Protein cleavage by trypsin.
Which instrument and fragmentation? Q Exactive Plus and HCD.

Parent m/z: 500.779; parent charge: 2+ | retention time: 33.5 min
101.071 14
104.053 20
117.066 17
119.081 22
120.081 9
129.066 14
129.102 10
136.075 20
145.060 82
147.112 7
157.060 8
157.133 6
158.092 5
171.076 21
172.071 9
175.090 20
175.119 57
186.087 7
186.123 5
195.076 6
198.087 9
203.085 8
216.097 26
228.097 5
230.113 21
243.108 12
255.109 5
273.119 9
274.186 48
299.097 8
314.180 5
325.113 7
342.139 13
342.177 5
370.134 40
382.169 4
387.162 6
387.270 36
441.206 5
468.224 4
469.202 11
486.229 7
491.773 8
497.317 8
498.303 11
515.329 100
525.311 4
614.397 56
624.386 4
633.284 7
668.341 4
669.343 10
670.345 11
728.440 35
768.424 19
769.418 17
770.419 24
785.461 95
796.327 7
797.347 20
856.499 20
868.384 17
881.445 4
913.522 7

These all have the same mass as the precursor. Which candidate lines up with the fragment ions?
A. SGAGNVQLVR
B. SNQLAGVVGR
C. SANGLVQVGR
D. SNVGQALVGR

Which one? A, SGAGNVQLVR.

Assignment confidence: almost certain, 99%
Labelled peaks: immonium Q at 101.07, a2 at 117.07, int(GA) at 129.07, b2 at 145.06, y1-NH3 at 158.09, int(GN) at 172.07, y1 at 175.12, int(GAG) at 186.09, b3-H2O at 198.09, b3 at 216.10, int(AGN) at 243.11, b4-H2O at 255.11, b4 at 273.12, y2 at 274.19, int(NVQ) at 342.18, b5-NH3 at 370.13, b5 at 387.16, y3 at 387.27, b6-NH3 at 469.20, b6 at 486.23, precursor-H2O++ at 491.77, y4-H2O at 497.32, y4-NH3 at 498.30, y4 at 515.33, y5 at 614.40, y6 at 728.44, y7 at 785.46, y8 at 856.50, y9 at 913.52